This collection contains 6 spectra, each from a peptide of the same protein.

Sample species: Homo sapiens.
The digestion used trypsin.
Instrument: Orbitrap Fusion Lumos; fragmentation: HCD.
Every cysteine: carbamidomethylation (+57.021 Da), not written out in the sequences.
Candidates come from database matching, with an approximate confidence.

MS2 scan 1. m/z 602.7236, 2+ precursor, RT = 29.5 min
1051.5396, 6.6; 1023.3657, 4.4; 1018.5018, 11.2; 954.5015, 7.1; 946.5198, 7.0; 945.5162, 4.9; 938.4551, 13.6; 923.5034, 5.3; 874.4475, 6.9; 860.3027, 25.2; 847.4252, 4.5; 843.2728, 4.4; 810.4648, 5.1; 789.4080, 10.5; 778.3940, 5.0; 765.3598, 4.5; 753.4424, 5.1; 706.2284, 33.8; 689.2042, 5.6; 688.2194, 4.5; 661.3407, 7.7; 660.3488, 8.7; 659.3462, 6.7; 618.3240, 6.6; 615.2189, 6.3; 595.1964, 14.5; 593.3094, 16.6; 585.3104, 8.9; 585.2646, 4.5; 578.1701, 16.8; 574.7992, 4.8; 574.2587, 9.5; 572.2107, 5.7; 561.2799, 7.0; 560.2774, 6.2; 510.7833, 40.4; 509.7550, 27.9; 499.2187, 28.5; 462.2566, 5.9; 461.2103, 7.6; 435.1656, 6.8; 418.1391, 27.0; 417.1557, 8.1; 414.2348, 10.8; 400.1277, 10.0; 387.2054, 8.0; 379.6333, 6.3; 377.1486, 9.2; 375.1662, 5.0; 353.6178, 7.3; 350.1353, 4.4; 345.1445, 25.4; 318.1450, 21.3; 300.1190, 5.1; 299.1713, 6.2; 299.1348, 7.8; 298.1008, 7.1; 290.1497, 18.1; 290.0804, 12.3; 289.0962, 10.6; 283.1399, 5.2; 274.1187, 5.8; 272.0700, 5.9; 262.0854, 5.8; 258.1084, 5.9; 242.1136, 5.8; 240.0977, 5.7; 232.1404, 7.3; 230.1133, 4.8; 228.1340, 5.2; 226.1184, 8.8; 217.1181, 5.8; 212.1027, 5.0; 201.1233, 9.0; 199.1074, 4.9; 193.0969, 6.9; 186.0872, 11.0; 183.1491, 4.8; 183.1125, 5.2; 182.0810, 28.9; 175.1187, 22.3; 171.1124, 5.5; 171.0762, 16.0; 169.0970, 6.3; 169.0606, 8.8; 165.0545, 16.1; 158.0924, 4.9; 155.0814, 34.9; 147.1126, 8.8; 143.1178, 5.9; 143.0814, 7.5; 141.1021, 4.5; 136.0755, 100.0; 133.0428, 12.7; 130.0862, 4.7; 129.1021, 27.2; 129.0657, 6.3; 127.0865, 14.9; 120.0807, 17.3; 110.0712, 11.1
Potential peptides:
- CEQCQPGYY, 99%
Annotation:
133.0428: a(1)
136.0755: imm(Y)
182.0810: y(1)
262.0854: a(2)
272.0700: b(2)-H2O
283.1399: int(QPG)
290.0804: b(2)
318.1450: int(PGY)
345.1445: y(2)
400.1277: b(3)-H2O
417.1557: int(QCQ)
418.1391: b(3)
499.2187: y(4)
578.1701: b(4)
688.2194: b(5)-H2O
689.2042: b(5)-NH3
706.2284: b(5)
843.2728: b(7)-NH3
860.3027: b(7)
1023.3657: b(8)

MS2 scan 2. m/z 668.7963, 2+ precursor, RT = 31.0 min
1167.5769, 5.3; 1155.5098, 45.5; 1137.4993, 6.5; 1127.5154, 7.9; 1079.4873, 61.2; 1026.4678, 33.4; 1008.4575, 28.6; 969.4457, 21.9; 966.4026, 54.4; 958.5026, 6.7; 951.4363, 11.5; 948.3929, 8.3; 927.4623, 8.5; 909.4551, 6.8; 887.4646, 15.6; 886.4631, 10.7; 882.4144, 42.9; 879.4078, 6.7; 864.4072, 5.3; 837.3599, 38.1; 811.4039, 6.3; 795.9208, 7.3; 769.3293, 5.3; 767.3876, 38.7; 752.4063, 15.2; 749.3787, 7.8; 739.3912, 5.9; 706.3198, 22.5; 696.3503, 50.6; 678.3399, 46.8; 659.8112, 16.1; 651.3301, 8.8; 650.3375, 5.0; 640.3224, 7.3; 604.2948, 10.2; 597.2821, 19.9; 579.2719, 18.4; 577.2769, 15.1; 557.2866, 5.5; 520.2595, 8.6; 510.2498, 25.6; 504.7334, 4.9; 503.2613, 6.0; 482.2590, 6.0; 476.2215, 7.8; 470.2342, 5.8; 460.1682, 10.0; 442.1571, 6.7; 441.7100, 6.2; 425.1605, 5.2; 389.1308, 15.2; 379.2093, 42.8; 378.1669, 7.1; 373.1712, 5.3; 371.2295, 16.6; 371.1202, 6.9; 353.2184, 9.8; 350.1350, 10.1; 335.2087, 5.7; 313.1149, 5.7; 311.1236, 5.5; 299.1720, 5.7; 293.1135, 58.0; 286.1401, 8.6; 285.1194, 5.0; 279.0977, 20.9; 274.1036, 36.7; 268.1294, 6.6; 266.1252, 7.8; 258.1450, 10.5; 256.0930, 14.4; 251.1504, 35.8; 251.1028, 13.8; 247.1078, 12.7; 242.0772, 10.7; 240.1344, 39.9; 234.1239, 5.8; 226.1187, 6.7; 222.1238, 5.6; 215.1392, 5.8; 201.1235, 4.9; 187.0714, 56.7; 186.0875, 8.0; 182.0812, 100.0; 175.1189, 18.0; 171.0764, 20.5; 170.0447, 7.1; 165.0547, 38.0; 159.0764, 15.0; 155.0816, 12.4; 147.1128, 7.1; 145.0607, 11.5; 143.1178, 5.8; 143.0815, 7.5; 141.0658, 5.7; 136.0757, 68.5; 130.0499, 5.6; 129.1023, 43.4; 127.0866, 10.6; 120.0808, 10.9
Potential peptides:
- LHQMSVADSGEY, 99%
Annotation:
136.0757: imm(Y)
145.0607: int(SG)
159.0764: int(AD-CO)
182.0812: y(1)
187.0714: int(AD)
240.1344: int(SVA-H2O)
251.1504: b(2)
256.0930: int(ADS-H2O)
258.1450: int(SVA)
266.1252: int(HQ)
274.1036: int(ADS)
286.1401: int(VAD)
293.1135: y(2)-H2O
311.1236: y(2)
350.1350: y(3)-H2O
373.1712: int(SVAD)
379.2093: b(3)
389.1308: int(DSGE)
441.7100: b(8) 2+
476.2215: b(9)-H2O 2+
504.7334: b(10)-H2O 2+
510.2498: b(4)
579.2719: b(5)-H2O
597.2821: b(5)
678.3399: b(6)-H2O
696.3503: b(6)
739.3912: a(7)
749.3787: b(7)-H2O
767.3876: b(7)
864.4072: b(8)-H2O
882.4144: b(8)
951.4363: b(9)-H2O
969.4457: b(9)
1008.4575: b(10)-H2O
1026.4678: b(10)
1127.5154: a(11)
1137.4993: b(11)-H2O
1155.5098: b(11)

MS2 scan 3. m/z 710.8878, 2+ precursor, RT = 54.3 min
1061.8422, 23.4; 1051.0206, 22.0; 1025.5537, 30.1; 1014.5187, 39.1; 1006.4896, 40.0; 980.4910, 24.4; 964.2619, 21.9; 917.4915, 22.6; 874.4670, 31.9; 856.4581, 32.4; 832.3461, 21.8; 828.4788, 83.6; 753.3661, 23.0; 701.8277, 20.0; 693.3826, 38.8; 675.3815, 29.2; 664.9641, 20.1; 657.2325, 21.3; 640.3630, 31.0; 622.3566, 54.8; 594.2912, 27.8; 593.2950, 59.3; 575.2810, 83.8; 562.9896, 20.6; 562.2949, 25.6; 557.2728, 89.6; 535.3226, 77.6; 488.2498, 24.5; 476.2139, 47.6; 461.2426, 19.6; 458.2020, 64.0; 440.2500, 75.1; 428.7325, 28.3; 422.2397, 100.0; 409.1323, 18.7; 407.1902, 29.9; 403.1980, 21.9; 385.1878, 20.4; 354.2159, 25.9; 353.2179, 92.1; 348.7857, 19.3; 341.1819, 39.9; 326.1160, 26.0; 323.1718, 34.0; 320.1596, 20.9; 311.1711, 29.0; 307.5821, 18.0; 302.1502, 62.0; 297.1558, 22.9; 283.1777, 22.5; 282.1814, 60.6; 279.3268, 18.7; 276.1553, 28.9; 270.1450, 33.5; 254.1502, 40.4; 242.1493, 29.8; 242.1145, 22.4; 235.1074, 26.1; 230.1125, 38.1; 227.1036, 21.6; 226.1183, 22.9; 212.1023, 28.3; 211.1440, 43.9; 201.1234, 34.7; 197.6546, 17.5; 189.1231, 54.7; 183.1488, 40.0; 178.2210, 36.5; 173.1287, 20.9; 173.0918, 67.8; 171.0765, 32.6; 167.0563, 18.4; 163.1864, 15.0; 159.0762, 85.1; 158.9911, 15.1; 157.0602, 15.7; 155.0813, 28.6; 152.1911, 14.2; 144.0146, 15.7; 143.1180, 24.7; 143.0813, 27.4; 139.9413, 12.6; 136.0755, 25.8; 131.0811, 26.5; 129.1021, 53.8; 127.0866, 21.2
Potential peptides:
- ATFSSVPLAASISAV, 99%
Annotation:
155.0813: b(2)-H2O
173.0918: b(2)
189.1231: y(2)
212.1023: int(AAS-H2O)
230.1125: int(AAS)
276.1553: y(3)
282.1814: int(PLA)
302.1502: b(3)-H2O
320.1596: b(3)
353.2179: int(PLAA)
407.1902: b(4)
440.2500: int(PLAAS)
476.2139: b(5)-H2O
575.2810: b(6)-H2O
593.2950: b(6)
828.4788: y(9)
856.4581: b(9)-H2O
874.4670: b(9)
1014.5187: b(11)-H2O

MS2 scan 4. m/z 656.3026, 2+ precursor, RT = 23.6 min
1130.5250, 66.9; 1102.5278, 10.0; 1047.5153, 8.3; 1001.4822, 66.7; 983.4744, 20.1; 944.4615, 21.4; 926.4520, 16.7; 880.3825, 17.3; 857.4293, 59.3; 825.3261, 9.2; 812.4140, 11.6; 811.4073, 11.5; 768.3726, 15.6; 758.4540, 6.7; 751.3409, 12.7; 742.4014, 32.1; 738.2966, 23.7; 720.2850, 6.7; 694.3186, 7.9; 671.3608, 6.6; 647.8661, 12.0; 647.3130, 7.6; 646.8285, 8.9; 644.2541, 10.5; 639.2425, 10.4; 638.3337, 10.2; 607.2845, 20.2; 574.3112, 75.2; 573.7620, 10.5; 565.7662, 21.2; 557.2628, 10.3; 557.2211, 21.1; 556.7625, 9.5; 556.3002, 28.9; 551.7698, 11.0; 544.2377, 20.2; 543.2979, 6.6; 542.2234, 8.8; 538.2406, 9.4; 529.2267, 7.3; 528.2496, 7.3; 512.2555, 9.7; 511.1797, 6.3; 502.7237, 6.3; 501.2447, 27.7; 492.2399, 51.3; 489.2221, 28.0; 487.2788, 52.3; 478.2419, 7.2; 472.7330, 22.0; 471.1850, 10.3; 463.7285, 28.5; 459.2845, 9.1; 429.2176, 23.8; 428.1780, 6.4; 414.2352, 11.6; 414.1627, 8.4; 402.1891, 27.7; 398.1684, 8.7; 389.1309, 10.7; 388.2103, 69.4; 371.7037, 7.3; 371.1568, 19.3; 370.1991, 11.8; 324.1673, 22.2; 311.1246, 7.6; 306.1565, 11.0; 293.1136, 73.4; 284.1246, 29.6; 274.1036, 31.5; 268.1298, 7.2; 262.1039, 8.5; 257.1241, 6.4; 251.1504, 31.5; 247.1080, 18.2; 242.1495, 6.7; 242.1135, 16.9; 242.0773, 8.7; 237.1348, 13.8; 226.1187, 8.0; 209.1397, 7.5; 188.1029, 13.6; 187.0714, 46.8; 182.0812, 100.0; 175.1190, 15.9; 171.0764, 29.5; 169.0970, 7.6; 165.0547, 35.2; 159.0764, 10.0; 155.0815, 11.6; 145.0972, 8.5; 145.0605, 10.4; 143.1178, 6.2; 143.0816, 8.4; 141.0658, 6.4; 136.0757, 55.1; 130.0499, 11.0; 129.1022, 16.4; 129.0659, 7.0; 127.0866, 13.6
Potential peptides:
- LHHVSPADSGEY, 99%
Annotation:
136.0757: imm(Y)
145.0605: int(SG)
159.0764: int(AD-CO)
169.0970: int(PA)
182.0812: y(1)
187.0714: int(AD)
209.1397: int(HV-CO)
237.1348: int(HV)
251.1504: b(2)
274.1036: int(ADS)
284.1246: int(PAD)
293.1136: y(2)-H2O
306.1565: int(HVS-H2O)
311.1246: y(2)
324.1673: int(HVS)
370.1991: b(3)-H2O
371.1568: int(SPAD)
371.7037: b(7) 2+
388.2103: b(3)
389.1309: int(DSGE)
428.1780: int(PADSG)
429.2176: b(8) 2+
459.2845: a(4)
463.7285: b(9)-H2O 2+
472.7330: b(9) 2+
487.2788: b(4)
492.2399: b(10)-H2O 2+
501.2447: b(10) 2+
556.3002: b(5)-H2O
556.7625: b(11)-H2O 2+
557.2211: int(PADSGE)
557.2628: b(11)-H2O 2+ isotope
565.7662: b(11) 2+
574.3112: b(5)
671.3608: b(6)
720.2850: y(7)-H2O
738.2966: y(7)
742.4014: b(7)
825.3261: y(8)
857.4293: b(8)
926.4520: b(9)-H2O
944.4615: b(9)
983.4744: b(10)-H2O
1001.4822: b(10)
1102.5278: a(11)
1130.5250: b(11)

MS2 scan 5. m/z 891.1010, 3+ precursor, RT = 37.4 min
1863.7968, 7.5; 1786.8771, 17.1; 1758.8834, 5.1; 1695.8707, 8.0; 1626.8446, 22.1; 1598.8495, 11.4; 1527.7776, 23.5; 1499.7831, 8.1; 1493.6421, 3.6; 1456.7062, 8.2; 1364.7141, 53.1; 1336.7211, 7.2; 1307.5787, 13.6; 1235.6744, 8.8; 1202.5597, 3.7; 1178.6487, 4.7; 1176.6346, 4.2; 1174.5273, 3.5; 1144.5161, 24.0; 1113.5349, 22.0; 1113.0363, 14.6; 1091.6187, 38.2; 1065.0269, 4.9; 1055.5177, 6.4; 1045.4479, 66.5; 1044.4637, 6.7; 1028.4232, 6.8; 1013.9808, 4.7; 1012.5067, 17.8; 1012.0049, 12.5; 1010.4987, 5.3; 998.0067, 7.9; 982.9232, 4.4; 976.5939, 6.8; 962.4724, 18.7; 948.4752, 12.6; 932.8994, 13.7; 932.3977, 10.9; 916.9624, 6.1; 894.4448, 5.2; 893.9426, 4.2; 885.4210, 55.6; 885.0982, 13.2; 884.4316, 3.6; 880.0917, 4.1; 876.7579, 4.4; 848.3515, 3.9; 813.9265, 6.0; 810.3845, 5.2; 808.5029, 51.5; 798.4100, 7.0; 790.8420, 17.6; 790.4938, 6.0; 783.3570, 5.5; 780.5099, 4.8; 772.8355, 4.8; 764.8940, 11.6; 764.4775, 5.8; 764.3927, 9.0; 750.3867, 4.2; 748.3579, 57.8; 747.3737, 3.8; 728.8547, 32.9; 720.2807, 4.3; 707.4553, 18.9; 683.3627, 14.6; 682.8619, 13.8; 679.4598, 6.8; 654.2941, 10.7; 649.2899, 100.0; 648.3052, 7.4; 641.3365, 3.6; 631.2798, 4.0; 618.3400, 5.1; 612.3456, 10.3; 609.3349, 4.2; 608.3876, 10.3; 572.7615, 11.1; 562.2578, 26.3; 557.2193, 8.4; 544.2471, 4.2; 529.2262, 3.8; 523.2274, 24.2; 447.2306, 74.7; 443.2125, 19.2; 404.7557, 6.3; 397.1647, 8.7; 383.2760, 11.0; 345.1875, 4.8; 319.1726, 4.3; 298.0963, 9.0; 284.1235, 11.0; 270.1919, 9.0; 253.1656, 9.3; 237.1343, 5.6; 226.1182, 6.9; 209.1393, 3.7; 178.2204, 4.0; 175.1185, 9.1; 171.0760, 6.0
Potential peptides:
- LRIPQVTPADSGEYVCHVSN[Deamidated]GAGSR, 99%
Annotation:
175.1185: y(1)
209.1393: int(HV-CO)
226.1182: int(PQ)
237.1343: int(HV)
253.1656: b(2)-NH3
270.1919: b(2)
284.1235: int(PAD)
298.0963: int(CH)
319.1726: y(3)
383.2760: b(3)
397.1647: int(VCH)
404.7557: b(7) 2+
443.2125: y(9) 2+
447.2306: y(5)
523.2274: y(10) 2+
544.2471: y(6)-H2O
557.2193: int(PADSGE)
562.2578: y(6)
572.7615: y(11) 2+
608.3876: b(5)
609.3349: b(12)-H2O 2+
618.3400: b(12) 2+
631.2798: y(7)-H2O
649.2899: y(7)
654.2941: y(12) 2+
679.4598: a(6)
682.8619: b(13) 2+
683.3627: b(13) 2+ isotope
707.4553: b(6)
748.3579: y(8)
764.3927: b(14) 2+
764.8940: b(14) 2+ isotope
780.5099: a(7)
790.4938: b(7)-H2O
790.8420: y(15) 2+
808.5029: b(7)
813.9265: b(15) 2+
848.3515: y(16) 2+
885.0982: prec-H2O 3+
885.4210: y(9)
893.9426: b(16) 2+
894.4448: b(16) 2+ isotope
932.3977: y(18) 2+
932.8994: y(18) 2+ isotope
962.4724: b(17) 2+
976.5939: b(9)
982.9232: y(19) 2+
1012.0049: b(18) 2+
1012.5067: b(18) 2+ isotope
1028.4232: y(10)-NH3
1045.4479: y(10)
1055.5177: b(19) 2+
1091.6187: b(10)
1113.0363: b(20) 2+
1113.5349: b(20) 2+ isotope
1144.5161: y(11)
1178.6487: b(11)
1235.6744: b(12)
1307.5787: y(12)
1336.7211: a(13)
1364.7141: b(13)
1493.6421: y(14)
1499.7831: a(14)
1527.7776: b(14)
1598.8495: a(15)
1626.8446: b(15)
1758.8834: a(16)
1786.8771: b(16)
1863.7968: y(18)

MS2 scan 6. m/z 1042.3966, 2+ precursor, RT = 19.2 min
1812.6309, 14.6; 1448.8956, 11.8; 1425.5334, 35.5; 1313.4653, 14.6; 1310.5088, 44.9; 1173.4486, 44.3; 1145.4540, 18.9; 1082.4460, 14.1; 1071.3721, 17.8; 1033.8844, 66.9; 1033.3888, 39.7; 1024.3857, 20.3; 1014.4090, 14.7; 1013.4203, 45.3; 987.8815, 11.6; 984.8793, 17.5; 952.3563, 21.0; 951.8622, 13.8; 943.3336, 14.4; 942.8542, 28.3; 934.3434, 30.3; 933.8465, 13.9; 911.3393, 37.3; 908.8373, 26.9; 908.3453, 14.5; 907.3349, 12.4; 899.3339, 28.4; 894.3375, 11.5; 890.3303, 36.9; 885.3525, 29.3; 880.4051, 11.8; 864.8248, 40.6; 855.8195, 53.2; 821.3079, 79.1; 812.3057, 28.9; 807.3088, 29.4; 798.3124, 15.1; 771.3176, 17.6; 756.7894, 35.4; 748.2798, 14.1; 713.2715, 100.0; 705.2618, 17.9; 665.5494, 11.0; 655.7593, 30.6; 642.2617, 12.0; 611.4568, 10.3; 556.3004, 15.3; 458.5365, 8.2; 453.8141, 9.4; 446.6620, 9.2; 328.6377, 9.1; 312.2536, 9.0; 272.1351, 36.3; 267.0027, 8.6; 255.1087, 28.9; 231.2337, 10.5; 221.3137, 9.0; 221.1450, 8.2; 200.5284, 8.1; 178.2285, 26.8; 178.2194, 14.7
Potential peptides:
- DRPCQNGGQCHDSESSSY, 99%
Annotation:
255.1087: b(2)-NH3
272.1351: b(2)
655.7593: b(11) 2+
705.2618: y(13)-H2O 2+
713.2715: b(12) 2+
748.2798: b(13)-NH3 2+
756.7894: b(13) 2+
771.3176: b(6)
812.3057: b(14)-H2O 2+
821.3079: b(14) 2+
855.8195: b(15)-H2O 2+
864.8248: b(15) 2+
885.3525: b(8)
899.3339: b(16)-H2O 2+
908.3453: b(16) 2+
911.3393: y(8)
942.8542: b(17)-H2O 2+
943.3336: b(17)-NH3 2+
951.8622: b(17) 2+
952.3563: b(17) 2+ isotope
984.8793: y(17) 2+
1013.4203: b(9)
1033.3888: prec-H2O 2+
1033.8844: prec-NH3 2+
1071.3721: y(9)
1145.4540: a(10)
1173.4486: b(10)
1310.5088: b(11)
1313.4653: y(12)
1425.5334: b(12)

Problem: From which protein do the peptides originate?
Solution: Basement membrane-specific heparan sulfate proteoglycan core protein (HSPG2, P98160).